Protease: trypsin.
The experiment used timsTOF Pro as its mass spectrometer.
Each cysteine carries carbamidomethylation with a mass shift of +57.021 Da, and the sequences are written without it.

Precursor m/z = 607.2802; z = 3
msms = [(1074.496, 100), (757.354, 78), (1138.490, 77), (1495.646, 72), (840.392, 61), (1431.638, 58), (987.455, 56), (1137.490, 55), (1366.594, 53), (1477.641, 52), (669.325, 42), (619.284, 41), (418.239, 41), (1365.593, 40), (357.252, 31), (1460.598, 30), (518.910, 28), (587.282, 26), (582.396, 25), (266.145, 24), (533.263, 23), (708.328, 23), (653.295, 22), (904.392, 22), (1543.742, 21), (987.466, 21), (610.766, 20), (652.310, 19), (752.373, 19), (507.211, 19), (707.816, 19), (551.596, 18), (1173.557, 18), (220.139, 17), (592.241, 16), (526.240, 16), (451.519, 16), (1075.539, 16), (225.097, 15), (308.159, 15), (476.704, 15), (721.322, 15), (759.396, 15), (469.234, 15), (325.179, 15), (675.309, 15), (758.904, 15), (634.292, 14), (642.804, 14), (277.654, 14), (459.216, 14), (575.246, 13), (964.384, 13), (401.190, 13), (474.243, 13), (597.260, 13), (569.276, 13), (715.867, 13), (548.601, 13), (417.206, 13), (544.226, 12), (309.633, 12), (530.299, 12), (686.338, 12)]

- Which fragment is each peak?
  y3 = 418.239, y4 = 533.263, y6 = 757.354, y7 = 904.392, y8²⁺ = 526.240, y9 = 1138.490, y10²⁺ = 619.284, y11 = 1366.594, y12 = 1495.646, y5-H2O = 652.310, y5-NH3 = 653.295, y7-CH4SO = 840.392, y8-CH4SO = 987.466, y9-CH4SO = 1074.496, y10-CH4SO = 1173.557, y10-CH4SO²⁺ = 587.282, y10-NH3²⁺ = 610.766, y12-CH4SO = 1431.638, y12-H2O = 1477.641, b3-NH3 = 308.159

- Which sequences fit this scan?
  NPIEEVSFM(ox)SHDKDR (very strong)

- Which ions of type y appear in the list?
  y3, y4, y6, y7, y8, y9, y10, y11 and y12.